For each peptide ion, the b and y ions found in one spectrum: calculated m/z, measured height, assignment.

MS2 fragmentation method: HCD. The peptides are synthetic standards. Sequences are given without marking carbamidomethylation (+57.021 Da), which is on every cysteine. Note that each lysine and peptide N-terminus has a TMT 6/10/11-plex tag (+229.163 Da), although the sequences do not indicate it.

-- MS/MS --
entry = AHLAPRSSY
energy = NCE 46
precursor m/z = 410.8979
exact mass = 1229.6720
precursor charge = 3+
182.081:5 = y1
219.637:7 = b2++
269.113:2 = y2
301.207:100 = b1
438.266:70 = b2
512.246:4 = y4
551.350:3 = b3
609.299:16 = y5
622.387:1 = b4
680.336:7 = y6
793.420:2 = y7

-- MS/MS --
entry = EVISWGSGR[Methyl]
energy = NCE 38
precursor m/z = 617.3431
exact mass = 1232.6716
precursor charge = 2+
189.135:63 = y1
246.156:7 = y2
359.213:100 = b1
390.210:13 = y4
458.281:67 = b2
571.365:43 = b3
576.289:8 = y5
658.397:36 = b4
663.321:22 = y6
776.405:18 = y7
844.477:8 = b5
875.473:19 = y8
901.498:6 = b6
1045.552:8 = b8

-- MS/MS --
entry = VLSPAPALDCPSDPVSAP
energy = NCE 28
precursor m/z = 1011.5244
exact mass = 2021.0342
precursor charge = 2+
116.071:12 = y1
187.108:5 = y2
274.140:3 = y3
329.239:6 = b1
442.323:16 = b2
470.261:20 = y5
529.355:28 = b3
697.445:93 = b5
769.373:6 = y8
865.534:32 = b7
978.619:43 = b8
1093.646:54 = b9
1253.676:100 = b10
1325.604:2 = y13
1437.761:12 = b12
1552.788:71 = b13
1748.909:3 = b15